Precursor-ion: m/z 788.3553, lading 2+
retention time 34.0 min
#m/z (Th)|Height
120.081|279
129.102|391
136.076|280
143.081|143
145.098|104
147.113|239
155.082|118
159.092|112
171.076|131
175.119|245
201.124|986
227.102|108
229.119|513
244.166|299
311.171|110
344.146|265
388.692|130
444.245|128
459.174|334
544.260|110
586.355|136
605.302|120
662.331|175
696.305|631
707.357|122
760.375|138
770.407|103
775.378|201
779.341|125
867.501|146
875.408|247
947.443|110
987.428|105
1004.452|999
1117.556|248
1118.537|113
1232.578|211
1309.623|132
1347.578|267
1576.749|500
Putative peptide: DLDDIEDENEQLK
Chance of being right: 0.99
Formula: C64H102N16O30; Intensity explained: 51%; Bond coverage: 7 of 12; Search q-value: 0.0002; Species: Homo sapiens; Measured neutral mass: 1574.696 Da
Fragment matches:
147.113  y1
760.375  y6
875.408  y7
1004.452  y8
1117.556  y9
1232.578  y10
1347.578  y11
229.119  b2
344.146  b3
459.174  b4
129.102  y1-H2O
987.428  y8-NH3
201.124  a2
779.341  p-H2O(2+)

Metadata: The sample comes from Homo sapiens. The protease here was trypsin.